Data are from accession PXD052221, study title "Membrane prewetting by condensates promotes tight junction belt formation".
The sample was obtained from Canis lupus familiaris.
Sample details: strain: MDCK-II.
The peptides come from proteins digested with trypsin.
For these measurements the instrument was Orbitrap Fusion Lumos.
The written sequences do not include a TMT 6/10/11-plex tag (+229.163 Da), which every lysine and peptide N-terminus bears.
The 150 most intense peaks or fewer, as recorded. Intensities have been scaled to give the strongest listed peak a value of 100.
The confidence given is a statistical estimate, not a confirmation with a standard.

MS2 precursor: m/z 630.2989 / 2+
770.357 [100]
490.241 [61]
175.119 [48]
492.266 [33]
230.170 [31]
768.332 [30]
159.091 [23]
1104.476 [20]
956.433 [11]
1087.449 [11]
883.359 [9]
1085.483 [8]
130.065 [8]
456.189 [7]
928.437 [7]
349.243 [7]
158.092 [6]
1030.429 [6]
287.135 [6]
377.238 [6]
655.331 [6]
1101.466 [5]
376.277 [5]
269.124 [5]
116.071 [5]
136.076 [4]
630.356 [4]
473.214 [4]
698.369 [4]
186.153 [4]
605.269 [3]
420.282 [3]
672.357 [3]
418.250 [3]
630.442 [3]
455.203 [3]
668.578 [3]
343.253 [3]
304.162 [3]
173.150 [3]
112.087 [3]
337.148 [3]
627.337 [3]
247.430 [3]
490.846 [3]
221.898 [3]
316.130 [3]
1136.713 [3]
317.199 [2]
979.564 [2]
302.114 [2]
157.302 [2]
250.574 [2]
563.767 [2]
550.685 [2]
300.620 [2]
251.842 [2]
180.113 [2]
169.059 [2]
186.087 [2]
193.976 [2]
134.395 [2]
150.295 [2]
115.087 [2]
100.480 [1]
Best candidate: FDYDWER
P(correct): 0.99
Modified residues: only the fixed ones
Explained intensity: 73%
Backbone bonds with an ion: 6 of 6
Order not shown by the fragments: none
Peaks accounted for: b4 (770.357) | y3 (490.241) | y1 (175.119) | b2 (492.266) | whole tag (230.170) | y5 (768.332) | immonium W (159.091) | b5 (956.433) | y6 (883.359) | b6 (1085.483) | a5 (928.437) | a1 (349.243) | y1-NH3 (158.092) | y2-NH3 (287.135) | b1 (377.238) | b3 (655.331) | immonium Y (136.076) | y3-NH3 (473.214) | y4 (605.269) | y2 (304.162) | immonium R-NH3 (112.087) | a3 (627.337) | int(WE) (316.130) | int(DW) (302.114)